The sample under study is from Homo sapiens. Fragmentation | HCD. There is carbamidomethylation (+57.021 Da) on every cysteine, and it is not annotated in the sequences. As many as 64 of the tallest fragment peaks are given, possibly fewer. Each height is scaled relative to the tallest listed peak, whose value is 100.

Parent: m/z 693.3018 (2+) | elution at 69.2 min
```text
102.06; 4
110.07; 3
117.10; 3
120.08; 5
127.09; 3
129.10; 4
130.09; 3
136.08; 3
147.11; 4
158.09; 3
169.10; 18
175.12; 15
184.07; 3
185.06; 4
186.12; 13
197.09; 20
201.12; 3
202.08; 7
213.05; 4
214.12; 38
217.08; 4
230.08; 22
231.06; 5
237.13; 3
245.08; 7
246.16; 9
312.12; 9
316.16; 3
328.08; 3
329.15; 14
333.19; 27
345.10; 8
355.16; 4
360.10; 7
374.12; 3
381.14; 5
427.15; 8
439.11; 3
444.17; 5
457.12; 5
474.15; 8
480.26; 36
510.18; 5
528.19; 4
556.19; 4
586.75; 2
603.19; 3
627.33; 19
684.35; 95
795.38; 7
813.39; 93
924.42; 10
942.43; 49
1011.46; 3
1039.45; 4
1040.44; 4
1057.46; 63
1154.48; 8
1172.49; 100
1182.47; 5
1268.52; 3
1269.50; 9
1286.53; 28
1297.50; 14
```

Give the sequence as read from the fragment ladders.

Taking the precursor at m/z 693.3018 with its charge of 2+, we get a neutral mass of 1384.589 Da.

y ladder (C-terminus first), start = water + proton (19.018):
y1 175.12: +156.10 = R
y2 246.16: +71.04 = A
y3 333.19: +87.03 = S
y4 480.26: +147.07 = F
y5 627.33: +147.07 = F
y6 684.35: +57.02 = G
y7 813.39: +129.04 = E
y8 942.43: +129.04 = E
y9 1057.46: +115.03 = perhaps D
y10 1172.49: +115.03 = D
y11 1286.53: +114.04 = N
Interval from the last y ion to the full peptide (MH+): 99.07 = V

From a start of one proton (1.007), the b ions read from the N-terminal end:
b2 214.12: +213.11 = a gap that may be G + R, or N + V (this step gives no order)
b3 329.15: +115.03 = D
b4 444.17: +115.02 = perhaps D

These steps get as far as VND[115.02]EEGFFSAR, leaving the gaps open.

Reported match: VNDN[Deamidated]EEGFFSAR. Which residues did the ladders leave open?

- N[Deamidated]: calculated 115.027, observed 115.02
Its calculated mass is 1384.590 Da, and the precursor gives 1384.589.

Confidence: almost certain, 99%
Fragment assignments: y10 (1172.49) | y6 (684.35) | y7 (813.39) | y9 (1057.46) | y8 (942.43) | b2 (214.12) | y4 (480.26) | y11 (1286.53) | y3 (333.19) | ND internal (230.08) | b2-NH3 (197.09) | y5 (627.33) | y1 (175.12) | b3 (329.15) | a2 (186.12) | y8-H2O (924.42) | y2 (246.16) | y11-NH3 (1269.50) | b3-NH3 (312.12) | y10-H2O (1154.48) | NDN[Deamidated] internal (345.10) | b4-NH3 (427.15) | NDN[Deamidated]E internal (474.15) | y7-H2O (795.38) | N[Deamidated]E internal (245.08) | DN[Deamidated]E internal (360.10) | ND-CO internal (202.08) | Imm-F (120.08) | b4 (444.17) | DN[Deamidated] internal (231.06) | N[Deamidated]E-CO internal (217.08) | Imm-E (102.06) | y9-H2O (1039.45) | y9-NH3 (1040.44) | b5-NH3 (556.19) | y1-NH3 (158.09) | N[Deamidated]EE internal (374.12) | y11-H2O (1268.52) | y3-NH3 (316.16) | y10^2 (586.75)